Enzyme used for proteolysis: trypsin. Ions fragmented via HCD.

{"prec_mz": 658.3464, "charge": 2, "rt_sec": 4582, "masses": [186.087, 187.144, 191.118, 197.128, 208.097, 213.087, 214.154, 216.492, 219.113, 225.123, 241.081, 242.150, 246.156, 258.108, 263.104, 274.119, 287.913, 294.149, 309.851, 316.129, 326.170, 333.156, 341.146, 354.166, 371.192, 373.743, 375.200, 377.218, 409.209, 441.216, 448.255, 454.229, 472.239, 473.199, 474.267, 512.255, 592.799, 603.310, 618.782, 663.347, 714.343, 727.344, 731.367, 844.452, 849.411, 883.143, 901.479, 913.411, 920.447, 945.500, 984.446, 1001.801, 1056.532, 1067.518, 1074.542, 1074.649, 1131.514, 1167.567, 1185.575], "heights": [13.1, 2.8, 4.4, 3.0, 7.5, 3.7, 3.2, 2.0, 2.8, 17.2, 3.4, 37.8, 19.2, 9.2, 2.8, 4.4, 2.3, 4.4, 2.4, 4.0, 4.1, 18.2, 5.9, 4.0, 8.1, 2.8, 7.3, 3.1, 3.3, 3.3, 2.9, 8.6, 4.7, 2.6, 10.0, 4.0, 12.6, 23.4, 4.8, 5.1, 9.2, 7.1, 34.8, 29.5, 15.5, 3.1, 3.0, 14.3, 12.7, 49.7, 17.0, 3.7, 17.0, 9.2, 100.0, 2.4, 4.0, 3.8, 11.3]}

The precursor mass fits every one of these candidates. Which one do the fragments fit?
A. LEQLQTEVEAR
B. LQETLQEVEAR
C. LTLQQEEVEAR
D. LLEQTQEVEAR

B
Matched b and y ion counts: 6 for A, 11 for B, 4 for C and 5 for D.

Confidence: 99%
Ion assignments: y2 at 246.156 | y3 at 375.200 | y4 at 474.267 | y5 at 603.310 | y6 at 731.367 | y7 at 844.452 | y8 at 945.500 | y9 at 1074.542 | b2 at 242.150 | b3 at 371.192 | b4 at 472.239 | y6-NH3 at 714.343 | y9-H2O at 1056.532 | y10-NH3 at 1185.575 | y10-H2O(2+) at 592.799 | b2-NH3 at 225.123 | b3-NH3 at 354.166 | b4-H2O at 454.229 | a2 at 214.154 | internal-QE at 258.108
Probably mixed in: NAFAGESQAFM(ox)K (2+), giving b2 at 186.087 | y2 at 294.149 | b3 at 333.156 | y3 at 441.216 | y4 at 512.255 | y6 at 727.344 | y8 at 913.411 | y9 at 984.446 | y10 at 1131.514